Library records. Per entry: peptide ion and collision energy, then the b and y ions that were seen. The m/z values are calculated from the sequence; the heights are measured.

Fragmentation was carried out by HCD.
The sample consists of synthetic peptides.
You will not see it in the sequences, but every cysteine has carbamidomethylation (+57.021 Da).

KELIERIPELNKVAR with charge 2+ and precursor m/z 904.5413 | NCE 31
175.1190 = 37% y1
246.1561 = 7% y2
258.1448 = 3% b2
371.2289 = 5% b3
484.3130 = 4% b4
598.3671 = 34% y10++
613.3555 = 8% b5
662.8884 = 7% y11++
668.3852 = 7% b11++
700.4464 = 30% y6
732.4327 = 18% b12++
769.4567 = 19% b6
775.9725 = 100% y13++
781.9669 = 22% b13++
817.4854 = 12% b14++
840.4938 = 10% y14++
882.5407 = 14% b7
926.5418 = 53% y8
1039.6259 = 22% y9
1108.6361 = 20% b9
1463.8580 = 6% b12
1633.9636 = 7% b14

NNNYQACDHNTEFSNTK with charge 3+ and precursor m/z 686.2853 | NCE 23
229.0931 = 50% b2
343.1360 = 17% b3
449.2354 = 3% y4
506.1994 = 15% b4
539.2516 = 5% y9++
559.2094 = 2% b9++
596.3038 = 8% y5
596.7651 = 7% y10++
616.2309 = 1% b10++
634.2579 = 4% b5
666.7548 = 2% b11++
676.7804 = 32% y11++
705.2951 = 2% b6
712.2990 = 72% y12++
725.3464 = 4% y6
731.2760 = 2% b12++
776.3282 = 62% y13++
826.3941 = 4% y7
857.8599 = 81% y14++
914.8814 = 100% y15++
940.4371 = 3% y8
955.8716 = 2% b16++
971.9028 = 6% y16++

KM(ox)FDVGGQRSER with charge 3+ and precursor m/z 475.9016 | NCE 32
175.1190 = 12% y1
276.1376 = 4% b2
366.6910 = 1% y6++
391.1936 = 4% y3
395.2017 = 6% y7++
444.7359 = 76% y8++
502.2494 = 21% y9++
538.2330 = 5% b4
575.7836 = 100% y10++
626.2930 = 1% b11++
649.3013 = 49% y11++
789.3962 = 1% y7

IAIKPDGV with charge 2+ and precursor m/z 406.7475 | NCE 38
118.0863 = 6% y1
175.1077 = 4% y2
185.1284 = 15% b2
290.1347 = 11% y3
387.1874 = 100% y4
515.2824 = 26% y5
628.3665 = 3% y6
699.4036 = 4% y7

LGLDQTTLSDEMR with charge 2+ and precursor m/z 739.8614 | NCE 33
171.1128 = 34% b2
175.1190 = 19% y1
284.1969 = 14% b3
306.1594 = 30% y2
399.2238 = 32% b4
435.2020 = 31% y3
527.2824 = 4% b5
550.2289 = 19% y4
628.3301 = 3% b6
637.2610 = 76% y5
654.8087 = 1% y11++
729.3777 = 2% b7
750.3451 = 56% y6
851.3928 = 95% y7
952.4404 = 100% y8
1044.5208 = 2% b10
1080.4990 = 41% y9
1195.5260 = 60% y10
1308.6100 = 4% y11
1365.6315 = 11% y12

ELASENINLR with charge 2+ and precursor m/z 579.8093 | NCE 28
175.1190 = 11% y1
243.1339 = 37% b2
288.2030 = 9% y2
314.1711 = 7% b3
379.7114 = 3% y6++
401.2031 = 3% b4
402.2459 = 36% y3
423.2274 = 11% y7++
458.7460 = 8% y8++
515.3300 = 18% y4
629.3729 = 60% y5
758.4155 = 38% y6
845.4476 = 75% y7
916.4847 = 100% y8
1029.5687 = 1% y9

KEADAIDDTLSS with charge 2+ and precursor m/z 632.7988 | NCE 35
106.0499 = 24% y1
193.0819 = 100% y2
258.1448 = 7% b2
306.1660 = 3% y3
314.6687 = 2% b6++
329.1819 = 10% b3
372.1821 = 4% b7++
429.6956 = 3% b8++
444.2089 = 17% b4
480.2195 = 16% b9++
515.2460 = 24% b5
580.2775 = 4% b11++
628.3301 = 39% b6
743.3570 = 20% b7
858.3840 = 26% b8
959.4316 = 45% b9
1072.5157 = 12% b10